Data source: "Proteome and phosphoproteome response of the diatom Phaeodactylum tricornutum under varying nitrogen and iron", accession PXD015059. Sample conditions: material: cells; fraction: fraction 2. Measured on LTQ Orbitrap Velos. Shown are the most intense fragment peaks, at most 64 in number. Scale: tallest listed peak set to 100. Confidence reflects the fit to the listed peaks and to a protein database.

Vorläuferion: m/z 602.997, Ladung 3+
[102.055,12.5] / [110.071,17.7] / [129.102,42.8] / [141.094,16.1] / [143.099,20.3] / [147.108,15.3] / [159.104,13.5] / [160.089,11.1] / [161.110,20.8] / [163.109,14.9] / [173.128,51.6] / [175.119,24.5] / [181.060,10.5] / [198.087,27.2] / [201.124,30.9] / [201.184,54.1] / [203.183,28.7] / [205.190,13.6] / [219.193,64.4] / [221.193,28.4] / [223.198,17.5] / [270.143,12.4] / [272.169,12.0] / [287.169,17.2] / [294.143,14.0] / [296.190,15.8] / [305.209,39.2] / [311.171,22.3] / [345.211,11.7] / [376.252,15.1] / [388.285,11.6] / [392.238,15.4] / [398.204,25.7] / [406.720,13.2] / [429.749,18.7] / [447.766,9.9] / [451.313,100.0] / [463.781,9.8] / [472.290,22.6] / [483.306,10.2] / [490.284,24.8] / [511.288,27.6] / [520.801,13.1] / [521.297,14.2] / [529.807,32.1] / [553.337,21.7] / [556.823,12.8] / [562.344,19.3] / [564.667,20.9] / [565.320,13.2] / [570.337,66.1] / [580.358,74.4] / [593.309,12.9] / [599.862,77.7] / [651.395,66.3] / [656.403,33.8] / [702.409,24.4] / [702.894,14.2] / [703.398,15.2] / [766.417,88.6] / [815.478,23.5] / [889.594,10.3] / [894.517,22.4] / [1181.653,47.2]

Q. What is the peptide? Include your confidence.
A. [iTRAQ8plex]-HS[Phospho]K[iTRAQ8plex]DSP[Oxidation]K[iTRAQ8plex] 0.99

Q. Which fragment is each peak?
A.
451.313,y_1
651.395,y_3
766.417,y_4
599.862,y_5^2+
511.288,b_2-H3PO4
472.290,b_3-H3PO4^2+
529.807,b_4-H3PO4^2+
570.337,parent-H3PO4^3+
110.071,imm. H
305.209,tag ion

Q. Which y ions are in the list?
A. y1, y3, y4 and y5.

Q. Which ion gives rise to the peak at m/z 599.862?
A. It is y_5^2+ at m/z 599.862: the last 5 residues (KDSPK), charge 2+.